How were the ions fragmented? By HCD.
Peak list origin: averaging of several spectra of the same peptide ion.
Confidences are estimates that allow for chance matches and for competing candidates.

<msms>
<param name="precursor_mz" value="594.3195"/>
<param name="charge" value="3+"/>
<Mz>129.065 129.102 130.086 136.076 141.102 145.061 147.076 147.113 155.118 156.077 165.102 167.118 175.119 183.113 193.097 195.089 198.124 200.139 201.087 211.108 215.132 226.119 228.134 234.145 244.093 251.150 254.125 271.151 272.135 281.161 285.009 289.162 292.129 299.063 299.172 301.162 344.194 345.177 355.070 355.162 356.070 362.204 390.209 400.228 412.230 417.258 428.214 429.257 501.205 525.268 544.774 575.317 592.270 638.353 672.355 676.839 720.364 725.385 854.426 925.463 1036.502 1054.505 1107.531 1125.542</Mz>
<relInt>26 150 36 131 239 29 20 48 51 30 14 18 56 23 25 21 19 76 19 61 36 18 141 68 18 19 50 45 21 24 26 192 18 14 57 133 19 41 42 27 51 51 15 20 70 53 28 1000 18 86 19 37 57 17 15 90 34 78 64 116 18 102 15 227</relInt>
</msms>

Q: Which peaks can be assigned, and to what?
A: 147.11 [y(1)+ +K], 234.15 [y(2)+ +S], 362.20 [y(3)+ +Q], 525.27 [y(4)+ +Y], 638.35 [y(5)+ +L], 725.39 [y(6)+ +S], 854.43 [y(7)+ +E], 925.46 [y(8)+ +A], 1054.51 [y(9)+ +E], 1125.54 [y(10)+ +A], 129.10 [y(1)-H2O+], 130.09 [y(1)-NH3+], 344.19 [y(3)-H2O+], 345.18 [y(3)-NH3+], 1036.50 [y(9)-H2O+], 1107.53 [y(10)-H2O+], 167.12 [b(2)-H2O+], 136.08 [immonium Y]

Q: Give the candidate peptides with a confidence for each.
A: IAQKSKAEAESLYQSK - firm

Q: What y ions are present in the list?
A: y1, y2, y3, y4, y5, y6, y7, y8, y9 and y10.

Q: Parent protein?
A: Keratin, type II cytoskeletal 1 (KRT1, P04264), residues 361 to 376.

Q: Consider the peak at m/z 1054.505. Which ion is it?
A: The peak at m/z 1054.505 belongs to y(9)+, i.e. the last 9 residues (EAESLYQSK), charge 1+.